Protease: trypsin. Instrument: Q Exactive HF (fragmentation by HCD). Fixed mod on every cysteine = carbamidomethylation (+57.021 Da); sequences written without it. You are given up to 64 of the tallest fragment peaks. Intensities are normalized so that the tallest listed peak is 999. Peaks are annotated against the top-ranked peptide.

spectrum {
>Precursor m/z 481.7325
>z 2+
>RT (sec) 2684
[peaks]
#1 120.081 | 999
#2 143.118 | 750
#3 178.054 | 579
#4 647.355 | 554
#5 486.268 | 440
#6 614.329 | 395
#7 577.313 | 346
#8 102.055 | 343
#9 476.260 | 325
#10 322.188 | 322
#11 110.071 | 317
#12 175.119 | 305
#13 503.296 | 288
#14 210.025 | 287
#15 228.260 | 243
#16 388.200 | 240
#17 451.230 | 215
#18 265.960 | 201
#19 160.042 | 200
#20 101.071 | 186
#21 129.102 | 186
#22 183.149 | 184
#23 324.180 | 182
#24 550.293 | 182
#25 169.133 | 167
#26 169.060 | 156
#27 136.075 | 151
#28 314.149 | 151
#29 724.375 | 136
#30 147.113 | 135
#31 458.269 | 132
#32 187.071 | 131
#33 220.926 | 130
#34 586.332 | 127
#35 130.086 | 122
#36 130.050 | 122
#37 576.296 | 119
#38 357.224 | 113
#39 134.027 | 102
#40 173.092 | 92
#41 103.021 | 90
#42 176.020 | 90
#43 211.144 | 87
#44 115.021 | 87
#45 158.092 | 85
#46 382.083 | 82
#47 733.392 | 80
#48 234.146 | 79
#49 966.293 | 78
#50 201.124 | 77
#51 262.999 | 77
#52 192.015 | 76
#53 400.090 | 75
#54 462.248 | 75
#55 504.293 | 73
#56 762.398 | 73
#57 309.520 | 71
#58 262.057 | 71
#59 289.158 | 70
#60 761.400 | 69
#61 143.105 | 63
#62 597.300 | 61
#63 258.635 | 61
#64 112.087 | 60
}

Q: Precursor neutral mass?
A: The value is 961.450 Da, the product of (m/z − 1.00728) and 2.

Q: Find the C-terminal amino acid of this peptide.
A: Arginine [R].

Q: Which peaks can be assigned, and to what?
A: 175.119 [y1 +R] | 322.188 [y2 +F] | 451.230 [y3 +E] | 550.293 [y4 +V] | 647.355 [y5 +P] | 324.180 [y5^2+] | 187.071 [b2 +EG] | 158.092 [y1-NH3] | 169.060 [b2-H2O] | 102.055 [a1] | 112.087 [R-NH3 immonium] | 120.081 [F immonium]

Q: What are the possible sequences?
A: EGEPVEFR, confident, 99%